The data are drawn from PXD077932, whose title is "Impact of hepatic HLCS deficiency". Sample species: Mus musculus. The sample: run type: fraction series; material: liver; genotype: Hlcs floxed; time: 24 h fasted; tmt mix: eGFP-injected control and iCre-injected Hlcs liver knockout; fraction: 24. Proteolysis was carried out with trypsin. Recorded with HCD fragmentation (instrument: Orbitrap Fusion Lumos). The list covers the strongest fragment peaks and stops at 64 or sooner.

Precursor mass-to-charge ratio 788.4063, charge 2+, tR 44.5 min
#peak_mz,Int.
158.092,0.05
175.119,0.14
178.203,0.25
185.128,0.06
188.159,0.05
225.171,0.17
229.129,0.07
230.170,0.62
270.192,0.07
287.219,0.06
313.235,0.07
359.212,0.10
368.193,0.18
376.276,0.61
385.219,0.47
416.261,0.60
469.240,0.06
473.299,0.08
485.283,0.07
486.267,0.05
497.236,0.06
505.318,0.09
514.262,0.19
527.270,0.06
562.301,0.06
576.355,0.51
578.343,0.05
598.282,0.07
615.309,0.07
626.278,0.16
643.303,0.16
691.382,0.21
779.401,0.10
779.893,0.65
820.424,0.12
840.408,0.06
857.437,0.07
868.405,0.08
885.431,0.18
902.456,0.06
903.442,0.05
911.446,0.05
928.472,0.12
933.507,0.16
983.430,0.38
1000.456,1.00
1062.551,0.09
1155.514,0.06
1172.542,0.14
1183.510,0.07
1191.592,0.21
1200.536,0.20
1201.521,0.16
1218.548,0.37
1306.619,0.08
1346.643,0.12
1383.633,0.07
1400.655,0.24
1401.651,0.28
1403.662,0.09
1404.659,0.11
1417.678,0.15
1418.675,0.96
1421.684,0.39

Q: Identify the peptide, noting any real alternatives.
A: RLDEELEDAEK[TMT6plex]
Conf.: 99%

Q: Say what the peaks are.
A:
* 230.170 = cleaved tag
* 270.192 = b2
* 368.193 = b3-NH3
* 376.276 = y1
* 385.219 = b3
* 486.267 = a4
* 497.236 = b4-NH3
* 505.318 = y2
* 514.262 = b4
* 576.355 = y3
* 615.309 = a5
* 626.278 = b5-NH3
* 643.303 = b5
* 691.382 = y4
* 779.401 = precursor-H2O++
* 779.893 = precursor-NH3++
* 820.424 = y5
* 857.437 = a7
* 868.405 = b7-NH3
* 885.431 = b7
* 933.507 = y6
* 983.430 = b8-NH3
* 1000.456 = b8
* 1062.551 = y7
* 1172.542 = a10
* 1183.510 = b10-NH3
* 1191.592 = y8
* 1200.536 = b10
* 1306.619 = y9